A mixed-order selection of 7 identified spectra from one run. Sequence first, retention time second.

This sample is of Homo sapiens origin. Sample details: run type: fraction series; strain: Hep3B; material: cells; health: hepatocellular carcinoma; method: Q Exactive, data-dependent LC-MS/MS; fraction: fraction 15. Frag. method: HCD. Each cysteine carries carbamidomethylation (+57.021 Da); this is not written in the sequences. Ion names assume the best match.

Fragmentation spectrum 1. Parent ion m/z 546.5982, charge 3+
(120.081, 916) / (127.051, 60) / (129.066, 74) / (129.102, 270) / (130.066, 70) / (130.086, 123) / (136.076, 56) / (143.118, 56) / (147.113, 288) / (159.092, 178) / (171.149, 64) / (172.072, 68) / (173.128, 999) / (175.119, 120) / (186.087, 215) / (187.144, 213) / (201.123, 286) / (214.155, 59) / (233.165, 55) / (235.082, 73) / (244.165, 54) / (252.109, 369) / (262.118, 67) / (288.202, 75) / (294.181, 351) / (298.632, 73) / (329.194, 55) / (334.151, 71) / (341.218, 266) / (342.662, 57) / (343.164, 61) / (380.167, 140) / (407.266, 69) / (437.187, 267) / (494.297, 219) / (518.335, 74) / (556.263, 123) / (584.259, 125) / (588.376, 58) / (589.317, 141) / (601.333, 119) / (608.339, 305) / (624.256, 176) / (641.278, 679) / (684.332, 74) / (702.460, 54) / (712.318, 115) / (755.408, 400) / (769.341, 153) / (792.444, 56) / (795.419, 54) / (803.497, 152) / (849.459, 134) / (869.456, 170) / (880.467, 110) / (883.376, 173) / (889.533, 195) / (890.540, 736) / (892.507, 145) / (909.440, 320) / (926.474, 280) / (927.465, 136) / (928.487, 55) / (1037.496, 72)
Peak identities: Imm-F = 120.081, int. GA = 129.066, y1-H2O = 129.102, y1-NH3 = 130.086, y1 = 147.113, int. GN = 172.072, int. SL-CO = 173.128, int. QG = 186.087, int. SL = 201.123, b2-NH3 = 235.082, b2 = 252.109, int. NF = 262.118, y2 = 294.181, b3 = 380.167, y3 = 407.266, b4 = 437.187, y4 = 494.297, a5 = 556.263, b5 = 584.259, y5 = 608.339, b6-NH3 = 624.256, b6 = 641.278, b7 = 712.318, y6 = 755.408, b8 = 769.341, y7 = 869.456, b9 = 883.376, y8-NH3 = 909.440, y8 = 926.474, y10-NH3 = 1037.496
Assignment: NHQGFGAGNFNSLFK (near certain)
RT (min): 34.8

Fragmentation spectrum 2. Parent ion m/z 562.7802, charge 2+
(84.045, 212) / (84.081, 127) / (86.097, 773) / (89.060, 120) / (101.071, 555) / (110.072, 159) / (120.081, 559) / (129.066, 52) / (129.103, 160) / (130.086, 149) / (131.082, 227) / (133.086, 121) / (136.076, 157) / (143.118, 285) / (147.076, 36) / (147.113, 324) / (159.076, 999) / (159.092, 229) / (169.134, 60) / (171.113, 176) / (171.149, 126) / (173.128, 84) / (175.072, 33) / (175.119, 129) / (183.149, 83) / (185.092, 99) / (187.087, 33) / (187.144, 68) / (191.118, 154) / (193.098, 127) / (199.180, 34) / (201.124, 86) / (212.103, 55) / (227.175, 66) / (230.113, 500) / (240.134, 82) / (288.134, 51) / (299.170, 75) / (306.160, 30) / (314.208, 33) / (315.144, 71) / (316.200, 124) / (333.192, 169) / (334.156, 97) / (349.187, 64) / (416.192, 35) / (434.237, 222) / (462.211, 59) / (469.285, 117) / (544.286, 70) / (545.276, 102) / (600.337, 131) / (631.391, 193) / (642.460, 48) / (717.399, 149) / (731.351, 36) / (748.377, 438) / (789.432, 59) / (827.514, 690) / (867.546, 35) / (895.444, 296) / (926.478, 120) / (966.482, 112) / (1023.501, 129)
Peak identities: Imm-Q-NH3 = 84.045, Imm-K-NH3 = 84.081, Imm-Q = 101.071, Imm-F = 120.081, int. GA = 129.066, y1-H2O = 129.103, y1-NH3 = 130.086, a2 = 131.082, y1 = 147.113, b2 = 159.076, Imm-W = 159.092, b3-H2O = 212.103, b3 = 230.113, int. TW = 288.134, int. FW-CO = 306.160, int. WQ = 315.144, y2 = 333.192, int. FW = 334.156, int. WQT = 416.192, y3 = 434.237, int. FWQ = 462.211, y4-H2O = 544.286, y4-NH3 = 545.276, y5-NH3 = 731.351, y5 = 748.377, y6 = 895.444, y7 = 966.482, y8 = 1023.501
Assignment: TGAFWQTWK (near certain)
RT (min): 37.0

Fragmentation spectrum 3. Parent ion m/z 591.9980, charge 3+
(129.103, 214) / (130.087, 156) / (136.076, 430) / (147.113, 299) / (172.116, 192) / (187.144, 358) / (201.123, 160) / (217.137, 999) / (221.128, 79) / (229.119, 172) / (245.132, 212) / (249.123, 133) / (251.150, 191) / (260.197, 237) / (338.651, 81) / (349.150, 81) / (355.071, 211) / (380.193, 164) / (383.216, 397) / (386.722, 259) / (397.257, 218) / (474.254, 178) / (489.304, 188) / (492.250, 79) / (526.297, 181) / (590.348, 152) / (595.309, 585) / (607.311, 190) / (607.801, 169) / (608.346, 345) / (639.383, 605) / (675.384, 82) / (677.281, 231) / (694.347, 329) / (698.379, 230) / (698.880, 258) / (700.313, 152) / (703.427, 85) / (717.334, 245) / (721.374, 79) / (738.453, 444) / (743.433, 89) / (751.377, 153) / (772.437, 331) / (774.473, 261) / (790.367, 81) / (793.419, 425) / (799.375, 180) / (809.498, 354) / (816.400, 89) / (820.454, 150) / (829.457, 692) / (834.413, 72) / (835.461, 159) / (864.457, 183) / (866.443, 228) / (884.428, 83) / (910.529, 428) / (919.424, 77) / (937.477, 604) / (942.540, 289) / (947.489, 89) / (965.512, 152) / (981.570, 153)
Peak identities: y1-H2O = 129.103, y1-NH3 = 130.087, y1 = 147.113, a2 = 201.123, b2 = 229.119, y2 = 260.197, int. LEH = 380.193, y3 = 397.257, b9-H2O++ = 474.254, y4 = 526.297, y5 = 639.383, b6 = 694.347, y6 = 738.453, b7 = 793.419, y7 = 809.498, b8 = 864.457, y8 = 910.529, b9-H2O = 947.489, b9 = 965.512, y9 = 981.570
Assignment: IDLHTNVATAVLEHIK (near certain)
RT (min): 38.4

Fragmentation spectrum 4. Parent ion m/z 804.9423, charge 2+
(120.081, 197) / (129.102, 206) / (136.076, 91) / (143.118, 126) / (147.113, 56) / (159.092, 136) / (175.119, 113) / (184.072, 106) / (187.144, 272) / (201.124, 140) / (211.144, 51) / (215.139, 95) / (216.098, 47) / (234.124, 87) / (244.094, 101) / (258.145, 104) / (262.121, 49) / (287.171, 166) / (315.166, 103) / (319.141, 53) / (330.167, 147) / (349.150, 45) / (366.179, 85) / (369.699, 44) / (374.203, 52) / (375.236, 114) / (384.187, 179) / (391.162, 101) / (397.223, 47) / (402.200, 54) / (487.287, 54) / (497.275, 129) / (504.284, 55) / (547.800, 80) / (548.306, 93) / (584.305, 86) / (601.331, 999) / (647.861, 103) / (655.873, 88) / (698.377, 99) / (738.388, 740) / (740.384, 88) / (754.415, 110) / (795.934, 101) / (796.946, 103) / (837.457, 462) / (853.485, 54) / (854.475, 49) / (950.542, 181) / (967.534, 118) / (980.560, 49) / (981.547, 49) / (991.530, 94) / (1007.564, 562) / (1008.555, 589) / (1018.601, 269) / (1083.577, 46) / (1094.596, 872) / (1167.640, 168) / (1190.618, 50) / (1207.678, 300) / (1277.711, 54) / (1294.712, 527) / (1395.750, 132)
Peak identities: y1 = 175.119, b3-H2O = 184.072, int. LS = 201.124, int. SGL = 258.145, a4 = 287.171, b4 = 315.166, int. ELS = 330.167, a5 = 374.203, y3 = 375.236, b5-H2O = 384.187, b5 = 402.200, b6-H2O = 497.275, y4 = 504.284, y10++ = 547.800, y10++ isotope = 548.306, b7-H2O = 584.305, y5 = 601.331, y12++ = 647.861, y6 = 738.388, b9-H2O = 754.415, p-H2O++ = 795.934, y7 = 837.457, b10-H2O = 853.485, y8 = 950.542, y9 = 1007.564, b11 = 1008.555, y10 = 1094.596, y11 = 1207.678, y12 = 1294.712
Assignment: GSGLSLSGLVHPELSR (near certain)
RT (min): 39.1

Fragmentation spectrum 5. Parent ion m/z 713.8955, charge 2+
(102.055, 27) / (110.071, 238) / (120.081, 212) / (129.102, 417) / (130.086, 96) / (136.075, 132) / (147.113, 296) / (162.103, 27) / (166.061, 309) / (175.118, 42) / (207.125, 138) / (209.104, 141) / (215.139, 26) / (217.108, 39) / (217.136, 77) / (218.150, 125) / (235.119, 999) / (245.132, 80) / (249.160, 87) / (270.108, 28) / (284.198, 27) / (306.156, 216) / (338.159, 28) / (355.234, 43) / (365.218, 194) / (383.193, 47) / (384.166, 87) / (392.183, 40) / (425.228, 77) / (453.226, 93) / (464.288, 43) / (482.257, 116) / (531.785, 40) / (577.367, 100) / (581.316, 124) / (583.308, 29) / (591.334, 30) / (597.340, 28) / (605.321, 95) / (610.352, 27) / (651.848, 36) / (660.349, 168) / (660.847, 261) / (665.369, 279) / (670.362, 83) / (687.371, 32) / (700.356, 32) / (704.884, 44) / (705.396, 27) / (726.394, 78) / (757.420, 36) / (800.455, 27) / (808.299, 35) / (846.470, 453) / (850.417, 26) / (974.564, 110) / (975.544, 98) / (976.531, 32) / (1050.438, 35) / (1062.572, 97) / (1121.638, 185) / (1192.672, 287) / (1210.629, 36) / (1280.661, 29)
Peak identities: Imm-H = 110.071, Imm-F = 120.081, y1-H2O = 129.102, y1-NH3 = 130.086, y1 = 147.113, a2 = 207.125, int. HA = 209.104, b2-H2O = 217.108, y2 = 218.150, b2 = 235.119, int. PGD = 270.108, b3 = 306.156, y3 = 365.218, int. PGDL = 383.193, a4 = 425.228, b4 = 453.226, y4 = 464.288, b9++ = 482.257, b10++ = 531.785, y5 = 577.367, b5 = 581.316, b11++ = 605.321, y12++ = 665.369, p-H2O++ = 704.884, y8 = 846.470, b8 = 850.417, y9 = 974.564, b10 = 1062.572, y10 = 1121.638, y11 = 1192.672, b12 = 1280.661
Assignment: PHAFKPGDLVFAK (near certain)
RT (min): 28.1

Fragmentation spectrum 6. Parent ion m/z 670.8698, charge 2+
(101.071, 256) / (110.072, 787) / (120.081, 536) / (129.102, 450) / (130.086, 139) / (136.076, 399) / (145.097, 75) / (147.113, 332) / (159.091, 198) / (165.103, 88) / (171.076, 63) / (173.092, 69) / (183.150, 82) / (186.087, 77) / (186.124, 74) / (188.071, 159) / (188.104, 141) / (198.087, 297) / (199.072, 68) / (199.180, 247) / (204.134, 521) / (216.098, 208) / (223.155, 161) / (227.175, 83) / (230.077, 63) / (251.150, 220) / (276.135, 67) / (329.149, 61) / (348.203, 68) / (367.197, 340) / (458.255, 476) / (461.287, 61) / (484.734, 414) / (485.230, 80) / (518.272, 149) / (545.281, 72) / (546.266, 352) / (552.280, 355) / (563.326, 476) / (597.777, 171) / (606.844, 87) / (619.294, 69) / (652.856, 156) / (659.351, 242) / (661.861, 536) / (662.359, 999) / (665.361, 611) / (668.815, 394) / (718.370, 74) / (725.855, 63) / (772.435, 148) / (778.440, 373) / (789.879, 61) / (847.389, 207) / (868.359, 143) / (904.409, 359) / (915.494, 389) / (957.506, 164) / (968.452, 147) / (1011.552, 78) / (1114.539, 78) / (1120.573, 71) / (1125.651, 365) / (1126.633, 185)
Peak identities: a1 = 101.071, Imm-H = 110.072, y1-H2O = 129.102, y1-NH3 = 130.086, Imm-Y = 136.076, y1 = 147.113, int. GQ = 186.087, y2-H2O = 186.124, a2 = 188.104, b2-H2O = 198.087, b2-NH3 = 199.072, int. IL-CO = 199.180, y2 = 204.134, b2 = 216.098, int. LH-CO = 223.155, int. IL = 227.175, int. LH = 251.150, int. PLH = 348.203, y3 = 367.197, y8++ = 458.255, int. PLHI = 461.287, b5-H2O = 545.281, b5-NH3 = 546.266, y5 = 552.280, y10++ = 563.326, y11++ = 606.844, b6-NH3 = 659.351, p-H2O++ = 661.861, p-NH3++ = 662.359, y6 = 665.361, b7-NH3 = 772.435, y7 = 778.440, y8 = 915.494, b9-NH3 = 957.506, y9-NH3 = 1011.552, b10-NH3 = 1120.573, y10 = 1125.651
Assignment: QSPLHILGQYGK (near certain)
RT (min): 29.7

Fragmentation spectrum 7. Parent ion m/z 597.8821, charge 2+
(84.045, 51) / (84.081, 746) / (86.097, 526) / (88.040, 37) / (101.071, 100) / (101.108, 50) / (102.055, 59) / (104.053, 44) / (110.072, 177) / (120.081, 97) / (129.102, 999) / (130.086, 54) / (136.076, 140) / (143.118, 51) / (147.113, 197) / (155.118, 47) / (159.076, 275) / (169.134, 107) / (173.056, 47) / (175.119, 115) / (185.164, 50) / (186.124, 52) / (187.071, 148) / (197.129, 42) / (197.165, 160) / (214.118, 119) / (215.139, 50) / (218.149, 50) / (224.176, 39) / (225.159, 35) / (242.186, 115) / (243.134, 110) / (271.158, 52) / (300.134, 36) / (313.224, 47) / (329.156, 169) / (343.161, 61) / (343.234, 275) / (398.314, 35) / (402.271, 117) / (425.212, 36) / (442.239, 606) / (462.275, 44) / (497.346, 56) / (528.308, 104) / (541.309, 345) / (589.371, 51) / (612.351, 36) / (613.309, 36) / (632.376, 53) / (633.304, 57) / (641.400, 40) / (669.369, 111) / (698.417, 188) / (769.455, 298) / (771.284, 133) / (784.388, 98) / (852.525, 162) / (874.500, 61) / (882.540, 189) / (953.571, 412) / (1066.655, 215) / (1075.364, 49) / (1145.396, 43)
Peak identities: Imm-Q-NH3 = 84.045, Imm-K-NH3 = 84.081, Imm-L/I = 86.097, Imm-Q = 101.071, a1 = 101.108, y1-H2O = 129.102, y1-NH3 = 130.086, y1 = 147.113, b2-H2O = 224.176, b2-NH3 = 225.159, b2 = 242.186, b3 = 313.224, y3 = 343.234, b5 = 497.346, y5 = 528.308, p-NH3++ = 589.371, y6 = 641.400, y7 = 698.417, y8 = 769.455, b9 = 852.525, y9 = 882.540, y10 = 953.571, y11 = 1066.655
Assignment: KLALAGIGQPVK (near certain)
RT (min): 26.0